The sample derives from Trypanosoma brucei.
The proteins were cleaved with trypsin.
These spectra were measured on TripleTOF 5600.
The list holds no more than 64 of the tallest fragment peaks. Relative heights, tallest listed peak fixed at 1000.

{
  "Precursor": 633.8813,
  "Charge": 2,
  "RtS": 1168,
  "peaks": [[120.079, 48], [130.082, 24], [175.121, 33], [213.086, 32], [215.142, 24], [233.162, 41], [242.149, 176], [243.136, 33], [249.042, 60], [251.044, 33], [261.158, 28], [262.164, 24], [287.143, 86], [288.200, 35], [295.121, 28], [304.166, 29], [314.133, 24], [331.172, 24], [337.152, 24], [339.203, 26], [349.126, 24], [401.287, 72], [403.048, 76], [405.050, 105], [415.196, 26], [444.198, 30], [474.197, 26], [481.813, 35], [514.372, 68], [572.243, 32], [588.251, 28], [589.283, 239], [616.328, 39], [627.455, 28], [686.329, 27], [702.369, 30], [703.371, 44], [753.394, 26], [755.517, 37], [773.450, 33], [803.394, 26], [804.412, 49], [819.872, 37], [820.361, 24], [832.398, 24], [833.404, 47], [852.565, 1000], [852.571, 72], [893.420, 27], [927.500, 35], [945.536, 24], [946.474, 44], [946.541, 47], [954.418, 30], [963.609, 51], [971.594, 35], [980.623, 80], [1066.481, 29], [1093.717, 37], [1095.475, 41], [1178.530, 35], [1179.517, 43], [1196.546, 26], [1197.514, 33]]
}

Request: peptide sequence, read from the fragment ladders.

With m/z 633.8813 and charge 2+, the precursor has a neutral mass of 1265.748 Da.

Starting from water plus a proton (19.018), the y series reads from the C-terminus:
y1 175.121: +156.103 = R
y2 288.200: +113.079 = L/I
y3 401.287: +113.087 = L/I
y4 514.372: +113.085 = L/I
y5 627.455: +113.083 = L/I
y6 755.517: +128.062 = Q
y7 852.565: +97.048 = P
y8 980.623: +128.058 = Q
y9 1093.717: +113.094 = L/I
Mass difference, last y ion to MH+: 173.04 = M with the terminal +42.01

The b ladder begins at 1.007 (a proton) and is read from the N-terminus:
b? 287.143: +286.136 = unidentified residues
b? 415.196: +128.053 = Q
b? 753.394: +338.198 = unidentified residues

The assignment is [Acetyl]-MIQPQLILLR, and calculation gives its mass as 1265.753 Da. Caveat: nothing in these steps tells L from I.

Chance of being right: 99%
Fragment assignments: 175.12 = y1, 242.15 = internal IQ, 287.14 = b2, 288.20 = y2, 339.20 = internal IQP, 401.29 = y3, 415.20 = b3, 514.37 = y4, 627.46 = y5, 753.39 = b6, 755.52 = y6, 852.57 = y7, 963.61 = y8-NH3, 980.62 = y8, 1093.72 = y9